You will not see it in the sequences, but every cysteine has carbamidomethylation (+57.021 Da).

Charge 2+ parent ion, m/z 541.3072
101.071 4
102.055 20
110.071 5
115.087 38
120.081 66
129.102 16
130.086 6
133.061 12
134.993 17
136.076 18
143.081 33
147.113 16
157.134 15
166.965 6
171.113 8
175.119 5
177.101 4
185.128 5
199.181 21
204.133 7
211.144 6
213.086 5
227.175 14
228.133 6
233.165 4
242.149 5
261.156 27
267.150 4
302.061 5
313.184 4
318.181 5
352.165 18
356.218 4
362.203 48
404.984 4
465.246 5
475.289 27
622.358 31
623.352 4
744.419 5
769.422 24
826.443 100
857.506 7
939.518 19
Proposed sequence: AAIGFFITGGK
Conf.: high
Modified residues: none | Chemical formula: C52H80N12O13 | Calculated monoisotopic mass: 1080.5968 Da | Share of listed intensity explained: 74% | Cleavages seen: 9 of 10 | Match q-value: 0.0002 | From protein: Focadhesin (Focad, A2AKG8) | Location: 1363-1373 | Organism: Mus musculus | Observed mass: 1080.600 Da
Fragment matches: a(2) (115.087), imm(F) (120.081), y(1)-H2O (129.102), y(1)-NH3 (130.086), b(2) (143.081), y(1) (147.113), int(AI-CO) (157.134), int(IG) (171.113), int(AI) (185.128), y(2) (204.133), int(AIG) (242.149), y(3) (261.156), b(4) (313.184), int(IGF) (318.181), int(GFF) (352.165), y(4) (362.203), int(IGFF) (465.246), y(5) (475.289), y(6) (622.358), y(7) (769.422), y(8) (826.443), y(9) (939.518)

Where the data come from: Biological source: Mus musculus. Experimental condition: material: brain lysate; extract: RNA pulldown eluate (biotin elution). Proteins were subjected to digestion with trypsin. MS/MS acquired on Q Exactive HF.